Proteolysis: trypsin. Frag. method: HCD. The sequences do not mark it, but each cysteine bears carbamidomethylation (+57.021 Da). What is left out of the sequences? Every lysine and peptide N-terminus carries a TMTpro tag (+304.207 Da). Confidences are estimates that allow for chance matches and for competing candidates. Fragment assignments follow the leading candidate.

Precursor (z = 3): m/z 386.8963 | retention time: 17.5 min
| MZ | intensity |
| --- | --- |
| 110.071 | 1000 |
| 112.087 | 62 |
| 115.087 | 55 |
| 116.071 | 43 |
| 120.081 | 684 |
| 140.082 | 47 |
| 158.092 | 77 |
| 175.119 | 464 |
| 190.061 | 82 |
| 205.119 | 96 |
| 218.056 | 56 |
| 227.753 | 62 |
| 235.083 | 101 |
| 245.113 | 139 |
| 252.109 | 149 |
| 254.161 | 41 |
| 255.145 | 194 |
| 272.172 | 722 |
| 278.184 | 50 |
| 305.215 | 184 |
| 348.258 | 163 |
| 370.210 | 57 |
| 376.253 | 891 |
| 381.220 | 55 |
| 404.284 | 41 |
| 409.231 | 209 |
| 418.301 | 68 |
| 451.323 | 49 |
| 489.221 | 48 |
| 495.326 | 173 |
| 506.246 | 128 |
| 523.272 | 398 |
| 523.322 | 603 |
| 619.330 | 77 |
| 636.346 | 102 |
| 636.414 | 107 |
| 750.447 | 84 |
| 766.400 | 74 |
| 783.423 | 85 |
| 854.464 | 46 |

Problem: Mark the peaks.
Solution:
imm H 110.071
b1 376.253
y2 272.172
imm F 120.081
b2 523.322
y1 175.119
y4 523.272
y3 409.231
y2-NH3 255.145
tag ion 305.215
a2 495.326
a1 348.258
internal NH 252.109
y4-NH3 506.246
y3++ 205.119
y6 783.423
b4 750.447
y1-NH3 158.092
y5-NH3 619.330
y6-NH3 766.400
imm R-NH3 112.087
precursor-NH3+++ 381.220
y2-H2O 254.161

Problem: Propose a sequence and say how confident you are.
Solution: AFLNHPR
Reliability: secure